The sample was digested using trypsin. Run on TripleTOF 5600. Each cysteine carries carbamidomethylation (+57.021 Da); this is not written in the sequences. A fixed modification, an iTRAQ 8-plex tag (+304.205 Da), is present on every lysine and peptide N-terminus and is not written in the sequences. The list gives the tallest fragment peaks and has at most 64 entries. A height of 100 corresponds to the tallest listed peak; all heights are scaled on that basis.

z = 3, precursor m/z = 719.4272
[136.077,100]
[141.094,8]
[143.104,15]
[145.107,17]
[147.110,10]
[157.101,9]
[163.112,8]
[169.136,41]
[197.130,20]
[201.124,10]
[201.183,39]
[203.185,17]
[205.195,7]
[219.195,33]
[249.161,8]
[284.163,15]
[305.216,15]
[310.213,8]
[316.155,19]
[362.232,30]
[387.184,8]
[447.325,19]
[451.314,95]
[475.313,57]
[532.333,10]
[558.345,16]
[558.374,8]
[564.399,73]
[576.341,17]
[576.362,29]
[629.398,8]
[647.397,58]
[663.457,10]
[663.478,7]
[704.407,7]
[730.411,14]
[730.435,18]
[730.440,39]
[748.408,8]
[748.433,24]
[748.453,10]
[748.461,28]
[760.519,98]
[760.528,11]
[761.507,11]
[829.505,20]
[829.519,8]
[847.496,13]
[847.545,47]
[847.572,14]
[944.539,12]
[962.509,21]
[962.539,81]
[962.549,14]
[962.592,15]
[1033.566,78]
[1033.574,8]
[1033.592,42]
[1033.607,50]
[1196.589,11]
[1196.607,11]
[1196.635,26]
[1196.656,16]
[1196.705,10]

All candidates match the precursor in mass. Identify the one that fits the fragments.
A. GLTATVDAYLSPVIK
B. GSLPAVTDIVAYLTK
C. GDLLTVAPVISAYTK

A

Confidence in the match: 99%
Explained peaks:
- 136.077: imm Y
- 201.124: int TV
- 310.213: int PVI
- 362.232: b1
- 387.184: int ATVD
- 447.325: a2
- 451.314: y1
- 475.313: b2
- 558.345: b3-H2O
- 564.399: y2
- 576.362: b3
- 629.398: b4-H2O
- 647.397: b4
- 663.478: y3
- 730.440: b5-H2O
- 748.453: b5
- 760.519: y4
- 829.505: b6-H2O
- 847.545: y5
- 944.539: b7-H2O
- 962.549: b7
- 1033.592: b8
- 1196.656: b9